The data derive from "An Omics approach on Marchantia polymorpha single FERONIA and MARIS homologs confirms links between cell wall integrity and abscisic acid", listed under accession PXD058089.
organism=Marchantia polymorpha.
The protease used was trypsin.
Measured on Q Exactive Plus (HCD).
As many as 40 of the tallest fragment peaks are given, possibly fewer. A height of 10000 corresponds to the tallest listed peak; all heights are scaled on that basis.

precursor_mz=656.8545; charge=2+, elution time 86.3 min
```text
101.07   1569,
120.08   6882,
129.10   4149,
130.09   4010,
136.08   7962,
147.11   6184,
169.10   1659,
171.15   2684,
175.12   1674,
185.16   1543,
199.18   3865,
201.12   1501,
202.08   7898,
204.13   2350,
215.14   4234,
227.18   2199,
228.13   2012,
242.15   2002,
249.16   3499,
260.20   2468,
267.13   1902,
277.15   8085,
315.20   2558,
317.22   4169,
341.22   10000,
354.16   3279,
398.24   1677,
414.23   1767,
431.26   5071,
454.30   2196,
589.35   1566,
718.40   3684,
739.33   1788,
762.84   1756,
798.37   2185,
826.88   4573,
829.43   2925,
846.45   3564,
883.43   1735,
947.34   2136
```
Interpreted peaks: 147.11: y(1) +K; 260.20: y(2) +L; 589.35: y(5) +SEI; 718.40: y(6) +E; 846.45: y(7) +Q; 354.16: b(3) +(pyro)-QEL; 129.10: y(1)-H2O; 130.09: y(1)-NH3; 829.43: y(7)-NH3; 101.07: immonium Q
Best candidate: (pyro)-QELLQESEILK
Est. probability: 0.99
Molecular formula: C58H97N13O21 | Calculated monoisotopic mass: 1311.6922 Da | Precursor mass error: +1.7 ppm | Bond coverage: 6 of 10 | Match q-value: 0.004 | Neutral mass: 1311.694 Da